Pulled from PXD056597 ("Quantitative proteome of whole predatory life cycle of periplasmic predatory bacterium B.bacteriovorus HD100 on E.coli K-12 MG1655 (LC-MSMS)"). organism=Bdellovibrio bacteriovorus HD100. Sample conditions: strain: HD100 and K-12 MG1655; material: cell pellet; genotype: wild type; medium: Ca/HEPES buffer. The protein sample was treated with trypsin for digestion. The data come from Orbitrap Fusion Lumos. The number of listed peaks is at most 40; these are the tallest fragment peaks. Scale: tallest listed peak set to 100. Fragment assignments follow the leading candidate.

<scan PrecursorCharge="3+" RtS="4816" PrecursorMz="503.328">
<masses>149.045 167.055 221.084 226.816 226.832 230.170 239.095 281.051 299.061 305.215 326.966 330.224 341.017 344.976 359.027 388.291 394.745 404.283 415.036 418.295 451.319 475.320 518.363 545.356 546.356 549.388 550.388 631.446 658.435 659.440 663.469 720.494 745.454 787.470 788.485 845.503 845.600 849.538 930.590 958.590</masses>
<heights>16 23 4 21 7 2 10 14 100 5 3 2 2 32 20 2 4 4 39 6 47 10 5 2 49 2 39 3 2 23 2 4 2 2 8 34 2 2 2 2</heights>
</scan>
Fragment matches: 451.319: y1, 550.388: y2, 663.469: y3, 720.494: y4, 849.538: y5, 418.295: b1, 475.320: b2, 546.356: b3, 659.440: b4, 788.485: b5, 845.503: b6, 958.590: b7, 518.363: a3, 631.446: a4, 930.590: a7, 305.215: intact tag
Call: (+304.21)-LGAIEGIVK(+304.21)
Confidence in the match: very high, 99%
Modified residues: a TMTpro tag on the N-terminus and a TMTpro tag on K9; Monoisotopic mass: 1506.9631 Da; Bonds covered: 8 of 8; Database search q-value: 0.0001; Source protein: Putative secreted protein (Bd3024, Q6MIX1); Residues: 139-147; Neutral mass: 1506.962 Da